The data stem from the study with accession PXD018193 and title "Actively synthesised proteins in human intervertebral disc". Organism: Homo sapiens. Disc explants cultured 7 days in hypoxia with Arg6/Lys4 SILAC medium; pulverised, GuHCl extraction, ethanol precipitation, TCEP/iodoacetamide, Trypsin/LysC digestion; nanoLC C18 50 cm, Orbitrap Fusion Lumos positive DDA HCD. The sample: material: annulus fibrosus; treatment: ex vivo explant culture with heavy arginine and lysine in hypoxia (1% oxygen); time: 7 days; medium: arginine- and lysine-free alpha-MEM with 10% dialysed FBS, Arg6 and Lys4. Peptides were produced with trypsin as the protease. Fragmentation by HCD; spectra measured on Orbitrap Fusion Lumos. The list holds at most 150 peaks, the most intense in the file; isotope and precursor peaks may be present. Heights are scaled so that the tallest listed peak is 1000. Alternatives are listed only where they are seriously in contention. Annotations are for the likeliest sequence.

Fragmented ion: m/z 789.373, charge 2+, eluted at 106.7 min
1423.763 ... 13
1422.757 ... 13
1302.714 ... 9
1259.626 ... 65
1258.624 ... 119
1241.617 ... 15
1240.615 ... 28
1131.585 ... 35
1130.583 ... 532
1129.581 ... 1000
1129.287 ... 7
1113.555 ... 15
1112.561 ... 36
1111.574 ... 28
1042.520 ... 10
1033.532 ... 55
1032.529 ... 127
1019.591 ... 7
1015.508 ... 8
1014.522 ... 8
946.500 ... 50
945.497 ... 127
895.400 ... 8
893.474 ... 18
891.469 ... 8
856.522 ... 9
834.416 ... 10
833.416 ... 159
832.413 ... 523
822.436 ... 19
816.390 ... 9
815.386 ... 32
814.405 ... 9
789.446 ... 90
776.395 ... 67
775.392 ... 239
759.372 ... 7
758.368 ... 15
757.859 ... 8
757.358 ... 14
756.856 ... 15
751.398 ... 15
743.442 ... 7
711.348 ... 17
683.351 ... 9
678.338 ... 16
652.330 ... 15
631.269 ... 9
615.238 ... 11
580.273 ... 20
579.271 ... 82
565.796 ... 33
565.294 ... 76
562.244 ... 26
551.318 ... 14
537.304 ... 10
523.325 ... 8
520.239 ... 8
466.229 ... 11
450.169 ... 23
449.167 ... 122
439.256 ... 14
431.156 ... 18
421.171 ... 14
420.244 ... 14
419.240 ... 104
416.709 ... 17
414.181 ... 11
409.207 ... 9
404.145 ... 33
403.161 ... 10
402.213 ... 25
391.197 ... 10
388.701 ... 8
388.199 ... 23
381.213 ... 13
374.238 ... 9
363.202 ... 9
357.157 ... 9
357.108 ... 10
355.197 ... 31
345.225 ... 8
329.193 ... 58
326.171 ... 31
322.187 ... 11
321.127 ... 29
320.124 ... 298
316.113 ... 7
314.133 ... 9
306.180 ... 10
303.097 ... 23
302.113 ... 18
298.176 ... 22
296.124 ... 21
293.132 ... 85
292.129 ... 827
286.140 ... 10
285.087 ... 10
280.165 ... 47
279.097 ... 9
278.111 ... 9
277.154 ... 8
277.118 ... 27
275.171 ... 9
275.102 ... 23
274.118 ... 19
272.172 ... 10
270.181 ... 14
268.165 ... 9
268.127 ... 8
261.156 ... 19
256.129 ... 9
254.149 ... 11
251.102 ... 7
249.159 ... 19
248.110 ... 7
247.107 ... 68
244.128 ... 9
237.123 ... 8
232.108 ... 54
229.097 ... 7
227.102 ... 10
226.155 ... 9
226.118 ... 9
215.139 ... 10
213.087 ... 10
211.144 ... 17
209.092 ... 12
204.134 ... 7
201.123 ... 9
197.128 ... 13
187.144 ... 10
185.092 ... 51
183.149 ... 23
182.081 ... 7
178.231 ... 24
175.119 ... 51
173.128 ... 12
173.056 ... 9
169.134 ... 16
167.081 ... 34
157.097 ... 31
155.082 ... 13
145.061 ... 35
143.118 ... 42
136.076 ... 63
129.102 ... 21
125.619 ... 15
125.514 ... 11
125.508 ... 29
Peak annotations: y1+ = 175.119, y2+ = 322.187, y3+ = 419.240, y4+ = 579.271, y5+ = 678.338, y6+ = 775.392, y6++ = 388.199, y7+ = 832.413, y7++ = 416.709, y8+ = 945.497, y9+ = 1032.529, y10+ = 1129.581, y10++ = 565.294, y11+ = 1258.624, b1+ = 173.056, b2+ = 320.124, b3+ = 449.167, y3-NH3+ = 402.213, y4-NH3+ = 562.244, y6-NH3+ = 758.368, y7-NH3+ = 815.386, y9-H2O+ = 1014.522, y9-NH3+ = 1015.508, y10-H2O+ = 1111.574, y10-NH3+ = 1112.561, y11-H2O+ = 1240.615, b2-H2O+ = 302.113, b3-H2O+ = 431.156, b5-H2O+ = 615.238, a1+ = 145.061, a2+ = 292.129, a3+ = 421.171, int GP = 155.082, int PS-CO = 157.097, int PS-H2O = 167.081, int PV-CO = 169.134, int SL-CO = 173.128, int PS = 185.092, int PV = 197.128, int SL = 201.123, int EP-H2O = 209.092, int EP = 227.102, int GPV = 254.149, int LGP = 268.165, int FE = 277.118, int PSL-H2O = 280.165, int EPS-H2O = 296.124, int PSL = 298.176, int EPS = 314.133, int PSLG = 355.197, int PVC(+57.02) = 357.157, int GPVC(+57.02) = 414.181, int PSLGPV = 551.318, a2+ 13C = 293.132, b2+ 13C = 321.127, y6++ 13C = 388.701, y3+ 13C = 420.244, b3+ 13C = 450.169, y10++ 13C = 565.796, y4+ 13C = 580.273, y6-NH3+ 13C = 759.372, y6+ 13C = 776.395, y7-NH3+ 13C = 816.390, y7+ 13C = 833.416, y7+ 13C2 = 834.416, y8+ 13C = 946.500, y9+ 13C = 1033.532, y10-NH3+ 13C = 1113.555, y10+ 13C = 1130.583, y10+ 13C2 = 1131.585, y11-H2O+ 13C = 1241.617, y11+ 13C = 1259.626
Candidate: (+57.02)-DFEPSLGPVC(+57.02)PFR
Conf.: 0.65
Also possible: D(+57.02)FEPSLGPVC(+57.02)PFR [0.05]
The site of the modification is ambiguous.
Precursor neutral mass: 1576.731 Da